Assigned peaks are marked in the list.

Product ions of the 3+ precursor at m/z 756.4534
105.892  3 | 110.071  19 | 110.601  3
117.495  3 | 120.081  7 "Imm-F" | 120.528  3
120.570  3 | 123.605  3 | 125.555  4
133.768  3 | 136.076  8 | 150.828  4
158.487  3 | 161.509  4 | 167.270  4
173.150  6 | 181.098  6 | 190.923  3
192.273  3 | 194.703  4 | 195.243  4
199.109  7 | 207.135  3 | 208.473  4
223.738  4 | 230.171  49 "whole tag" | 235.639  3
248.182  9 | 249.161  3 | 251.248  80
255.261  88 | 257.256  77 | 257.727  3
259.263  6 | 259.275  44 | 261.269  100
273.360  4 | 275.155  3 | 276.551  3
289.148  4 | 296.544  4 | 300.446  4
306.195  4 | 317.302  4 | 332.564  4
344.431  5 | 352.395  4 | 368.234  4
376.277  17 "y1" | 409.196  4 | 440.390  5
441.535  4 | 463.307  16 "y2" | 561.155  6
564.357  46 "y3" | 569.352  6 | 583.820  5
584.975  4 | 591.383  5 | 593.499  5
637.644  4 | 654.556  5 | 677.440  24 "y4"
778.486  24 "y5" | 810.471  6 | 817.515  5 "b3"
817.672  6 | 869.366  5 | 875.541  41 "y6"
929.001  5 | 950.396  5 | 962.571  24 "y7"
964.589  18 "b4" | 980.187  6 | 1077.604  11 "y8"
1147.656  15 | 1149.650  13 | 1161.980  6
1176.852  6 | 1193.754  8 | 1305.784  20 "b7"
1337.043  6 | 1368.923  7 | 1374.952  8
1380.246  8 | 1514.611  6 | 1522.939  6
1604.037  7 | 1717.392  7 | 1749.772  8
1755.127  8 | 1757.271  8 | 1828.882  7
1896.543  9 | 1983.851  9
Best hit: [+229.1629]-TK[+229.1629]EFILDSPTLTSK[+229.1629]
Chance of being right: 99%
Lower-ranked matches: none close
Mods: a TMT 6/10/11-plex tag on the N-terminus, a TMT 6/10/11-plex tag on K2 and a TMT 6/10/11-plex tag on K14 | Formula: C95[13C]12H178N19[15N]3O30 | Precursor mass error: -0.4 ppm | Bond coverage: 10 of 13

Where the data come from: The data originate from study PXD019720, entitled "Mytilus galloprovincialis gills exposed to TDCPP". The sample material stems from Mytilus galloprovincialis. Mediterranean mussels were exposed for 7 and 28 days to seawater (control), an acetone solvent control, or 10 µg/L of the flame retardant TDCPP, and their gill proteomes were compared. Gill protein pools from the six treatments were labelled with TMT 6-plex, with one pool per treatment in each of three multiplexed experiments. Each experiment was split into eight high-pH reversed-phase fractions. Experimental condition: run type: fraction series; material: gills; mixed conditions: control, solvent control (acetone) and TDCPP 10 µg/L at 7 and 28 days; extract: high pH reversed-phase peptide fraction; fraction: fraction 6. The protease here was trypsin. Spectrometer: LTQ Orbitrap Elite.